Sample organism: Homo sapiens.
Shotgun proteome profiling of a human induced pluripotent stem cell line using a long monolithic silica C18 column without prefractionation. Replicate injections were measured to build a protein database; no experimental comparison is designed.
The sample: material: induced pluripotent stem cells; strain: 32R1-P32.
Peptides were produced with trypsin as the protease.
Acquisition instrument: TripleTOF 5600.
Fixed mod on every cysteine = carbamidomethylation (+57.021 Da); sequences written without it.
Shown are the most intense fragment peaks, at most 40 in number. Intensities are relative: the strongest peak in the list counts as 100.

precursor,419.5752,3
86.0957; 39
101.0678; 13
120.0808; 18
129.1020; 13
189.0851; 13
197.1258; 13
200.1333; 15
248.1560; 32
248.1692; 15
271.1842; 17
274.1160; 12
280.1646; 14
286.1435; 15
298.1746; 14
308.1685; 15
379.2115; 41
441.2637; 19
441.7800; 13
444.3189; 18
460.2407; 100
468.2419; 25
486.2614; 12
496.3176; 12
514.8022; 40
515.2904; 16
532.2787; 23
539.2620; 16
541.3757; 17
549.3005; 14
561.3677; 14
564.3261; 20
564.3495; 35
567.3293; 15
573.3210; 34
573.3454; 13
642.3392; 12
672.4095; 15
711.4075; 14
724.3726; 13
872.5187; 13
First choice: STPVTVVLPDTK
Confidence in the match: 0.99
Modified residues: none
Theoretical neutral mass: 1255.7024 Da
Precursor mass error: +1.1 ppm
Intensity explained: 40%
Bond coverage: 7 of 11
Source protein: 116 kDa U5 small nuclear ribonucleoprotein component (EFTUD2, Q15029)
Neutral mass: 1255.704 Da
Order taken from the database: S1-T2, P9-D10, T11-K12
Marked peaks: 86.0957 imm L/I; 129.1020 y1-H2O; 189.0851 b2; 248.1560 y2; 280.1646 internal TPV-H2O; 286.1435 b3; 298.1746 internal TPV; 460.2407 y4; 468.2419 b5-H2O; 486.2614 b5; 573.3210 y5; 872.5187 y8